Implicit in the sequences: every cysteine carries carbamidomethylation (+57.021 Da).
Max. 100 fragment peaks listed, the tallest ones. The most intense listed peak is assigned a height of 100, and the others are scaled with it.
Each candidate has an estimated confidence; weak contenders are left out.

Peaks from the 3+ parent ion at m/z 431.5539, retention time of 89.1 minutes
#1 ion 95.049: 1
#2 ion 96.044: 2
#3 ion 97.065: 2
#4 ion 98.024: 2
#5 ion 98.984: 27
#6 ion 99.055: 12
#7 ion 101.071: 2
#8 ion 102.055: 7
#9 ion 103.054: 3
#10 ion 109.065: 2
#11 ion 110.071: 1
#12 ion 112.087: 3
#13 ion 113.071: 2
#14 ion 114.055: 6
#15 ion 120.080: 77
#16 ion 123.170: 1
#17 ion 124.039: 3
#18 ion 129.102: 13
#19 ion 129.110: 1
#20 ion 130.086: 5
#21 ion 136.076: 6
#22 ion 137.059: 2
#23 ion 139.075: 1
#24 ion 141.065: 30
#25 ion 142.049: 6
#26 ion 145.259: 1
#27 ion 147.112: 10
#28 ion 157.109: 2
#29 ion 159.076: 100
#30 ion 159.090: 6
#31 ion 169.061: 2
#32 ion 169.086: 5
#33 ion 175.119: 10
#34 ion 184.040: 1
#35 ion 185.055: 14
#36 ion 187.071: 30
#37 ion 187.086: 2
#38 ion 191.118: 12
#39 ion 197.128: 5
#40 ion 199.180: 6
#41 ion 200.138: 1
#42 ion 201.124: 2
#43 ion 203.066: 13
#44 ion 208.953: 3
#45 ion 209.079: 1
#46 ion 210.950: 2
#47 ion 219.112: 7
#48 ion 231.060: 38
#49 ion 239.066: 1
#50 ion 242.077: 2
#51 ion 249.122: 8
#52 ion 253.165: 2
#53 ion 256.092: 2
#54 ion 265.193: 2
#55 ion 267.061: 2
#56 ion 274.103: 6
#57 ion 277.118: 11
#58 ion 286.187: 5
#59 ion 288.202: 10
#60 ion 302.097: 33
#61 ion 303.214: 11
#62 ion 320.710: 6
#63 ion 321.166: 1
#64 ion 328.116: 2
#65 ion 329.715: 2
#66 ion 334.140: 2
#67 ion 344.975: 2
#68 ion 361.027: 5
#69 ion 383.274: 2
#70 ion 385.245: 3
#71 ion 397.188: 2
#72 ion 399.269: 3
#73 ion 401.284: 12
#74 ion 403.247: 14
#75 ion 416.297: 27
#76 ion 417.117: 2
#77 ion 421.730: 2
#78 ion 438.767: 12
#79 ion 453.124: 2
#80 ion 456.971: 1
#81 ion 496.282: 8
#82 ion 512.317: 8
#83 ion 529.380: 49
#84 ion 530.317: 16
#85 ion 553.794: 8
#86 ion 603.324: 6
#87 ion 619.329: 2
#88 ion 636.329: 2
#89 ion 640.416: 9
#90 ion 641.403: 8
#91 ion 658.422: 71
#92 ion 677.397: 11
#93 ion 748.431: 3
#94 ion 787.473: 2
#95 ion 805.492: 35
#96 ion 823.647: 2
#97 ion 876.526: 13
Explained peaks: 159.076 -> a2; 120.080 -> imm F; 658.422 -> y5; 529.380 -> y4; 231.060 -> internal-DD; 805.492 -> y6; 302.097 -> b3; 187.071 -> b2; 416.297 -> y3; 403.247 -> y6(2+); 129.102 -> y1-H2O; 203.066 -> internal-DD-CO; 876.526 -> y7; 191.118 -> internal-AF-CO; 438.767 -> y7(2+); 303.214 -> y2; 277.118 -> internal-FE; 147.112 -> y1; 640.416 -> y5-H2O; 249.122 -> internal-FE-CO; 553.794 -> y9(2+); 496.282 -> y8(2+); 512.317 -> internal-ELIR; 102.055 -> imm E; 219.112 -> internal-AF; 320.710 -> y5-H2O(2+); 274.103 -> a3; 130.086 -> y1-NH3; 286.187 -> y2-NH3; 399.269 -> y3-NH3; 112.087 -> imm R-NH3; 334.140 -> internal-DAF; 383.274 -> internal-LIR; 169.061 -> b2-H2O; 787.473 -> y6-H2O; 329.715 -> y5(2+); 265.193 -> y4(2+); 200.138 -> y3-NH3(2+)
Candidate peptides: {"DADDAFELIRK": "99%"}
Molecular formula: C56H89N15O20
Calculated mass: 1291.6408 Da
Mass error: -0.7 ppm
Matched intensity: 71%
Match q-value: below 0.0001
Species: Mytilus edulis
Precursor neutral mass: 1291.640 Da

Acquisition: The analysed material came from Mytilus edulis. Sample conditions: material: digestive gland mitochondria; extract: phosphoprotein enrichment; treatment: hypoxia-reoxygenation (10 min anoxia, 15 min reoxygenation). The digest was prepared with trypsin. Instrument = Q Exactive.